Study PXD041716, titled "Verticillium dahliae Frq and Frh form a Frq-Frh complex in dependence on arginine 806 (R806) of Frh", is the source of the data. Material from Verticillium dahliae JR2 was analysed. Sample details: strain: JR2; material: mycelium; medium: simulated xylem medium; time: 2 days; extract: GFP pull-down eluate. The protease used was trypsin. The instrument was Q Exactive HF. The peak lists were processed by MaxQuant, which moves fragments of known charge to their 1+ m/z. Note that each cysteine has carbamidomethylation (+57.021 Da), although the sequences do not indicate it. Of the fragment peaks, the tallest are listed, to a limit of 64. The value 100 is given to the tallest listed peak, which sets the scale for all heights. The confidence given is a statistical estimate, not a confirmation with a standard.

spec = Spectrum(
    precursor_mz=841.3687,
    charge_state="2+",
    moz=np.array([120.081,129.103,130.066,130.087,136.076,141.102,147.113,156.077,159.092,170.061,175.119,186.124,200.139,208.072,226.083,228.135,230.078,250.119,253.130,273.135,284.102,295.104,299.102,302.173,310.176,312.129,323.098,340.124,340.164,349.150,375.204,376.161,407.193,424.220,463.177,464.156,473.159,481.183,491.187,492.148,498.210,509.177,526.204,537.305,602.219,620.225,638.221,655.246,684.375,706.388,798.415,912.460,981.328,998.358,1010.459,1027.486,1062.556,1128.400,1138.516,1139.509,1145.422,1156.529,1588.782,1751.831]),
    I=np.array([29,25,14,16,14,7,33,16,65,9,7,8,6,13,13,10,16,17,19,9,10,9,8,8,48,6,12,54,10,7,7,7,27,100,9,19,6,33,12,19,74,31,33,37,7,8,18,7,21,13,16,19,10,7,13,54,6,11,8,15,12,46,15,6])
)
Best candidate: [-17.0265]-QNNWEDNNFINYK (prob. 99%)
PTMs: cyclisation to pyroglutamate on the N-terminus
Formula: C75H100N20O25
Precursor mass error: +3.6 ppm
Bonds covered: 11 of 12
Order not shown by the fragments: Q1-N2
Ion assignments: 120.081: F immonium, 129.103: y1-H2O, 130.087: y1-NH3, 136.076: Y immonium, 147.113: y1, 159.092: W immonium, 200.139: internal IN-CO, 208.072: b2-H2O, 226.083: b2, 228.135: internal IN, 230.078: internal DN, 310.176: y2, 312.129: a3, 323.098: b3-NH3, 340.124: b3, 375.204: internal NFI, 376.161: internal NNF, 407.193: y3-NH3, 424.220: y3, 491.187: internal DNNF, 498.210: a4, 509.177: b4-NH3, 526.204: b4, 537.305: y4, 638.221: b5-NH3, 655.246: b5, 684.375: y5, 798.415: y6, 912.460: y7, 981.328: b8-NH3, 998.358: b8, 1010.459: y8-NH3, 1027.486: y8, 1128.400: b9-NH3, 1138.516: y9-H2O, 1139.509: y9-NH3, 1145.422: b9, 1156.529: y9